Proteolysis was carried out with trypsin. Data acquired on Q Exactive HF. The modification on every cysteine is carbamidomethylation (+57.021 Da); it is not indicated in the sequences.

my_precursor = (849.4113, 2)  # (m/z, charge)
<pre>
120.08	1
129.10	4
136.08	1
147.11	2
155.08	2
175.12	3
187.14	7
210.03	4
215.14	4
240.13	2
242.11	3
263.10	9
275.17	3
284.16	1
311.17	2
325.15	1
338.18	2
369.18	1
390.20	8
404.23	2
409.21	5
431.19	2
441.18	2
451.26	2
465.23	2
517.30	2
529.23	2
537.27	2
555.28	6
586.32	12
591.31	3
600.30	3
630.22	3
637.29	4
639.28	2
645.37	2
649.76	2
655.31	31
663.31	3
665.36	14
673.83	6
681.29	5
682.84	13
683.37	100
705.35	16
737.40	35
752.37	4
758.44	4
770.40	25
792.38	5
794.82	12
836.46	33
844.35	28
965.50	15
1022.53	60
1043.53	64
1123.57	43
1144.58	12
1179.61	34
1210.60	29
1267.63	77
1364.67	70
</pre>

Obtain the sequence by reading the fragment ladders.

For the precursor at m/z 849.4113 in charge state 2+, the neutral mass is 1696.808 Da.

y ladder (C-terminus first), start = water + proton (19.018):
y1 175.12: +156.10 = R
y2 338.18: +163.06 = Y
y3 451.26: +113.08 = L/I
y? 737.40: +286.14 = an unassigned stretch
y? 836.46: +99.06 = V
y? 965.50: +129.04 = E
y? 1022.53: +57.03 = G
y? 1123.57: +101.04 = T
y? 1210.60: +87.03 = S
y? 1267.63: +57.03 = G
y? 1364.67: +97.04 = P
Remainder from the last y ion to MH+: 333.15 = tentatively F + W, order unknown

b-ion ladder, read starting at the N-terminus, from a single proton (1.007):
b2 263.10: +262.09 = tentatively D + F, or M + M, order unknown
b4 431.19: +168.09 = tentatively A + P, order unknown

The complement of y 1364.67 lies 71.05 from b 263.10: A

Reading, N- to C-terminus: {262.09}APGSTGEV{286.14}LYR (unresolved stretches are given as masses). Read L as L or I.

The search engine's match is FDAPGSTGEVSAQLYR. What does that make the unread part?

FD weighs 262.095, for the gap of 262.09.
SAQ weighs 286.128, for the gap of 286.14.
Whole peptide: calculated 1696.806 Da, measured 1696.808.

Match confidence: secure, 99%
Identified fragments:
y(1) 175.12
y(2) 338.18
y(3) 451.26
y(6) 737.40
y(7) 836.46
y(8) 965.50
y(9) 1022.53
y(10) 1123.57
y(11) 1210.60
y(12) 1267.63
y(13) 1364.67
y(13)(2+) 682.84
b(2) 263.10
b(4) 431.19
y(13)-H2O(2+) 673.83
b(9)-H2O 844.35
PG internal 155.08
PGS internal 242.11
PGSTGE internal 529.23
immonium F 120.08
immonium Y 136.08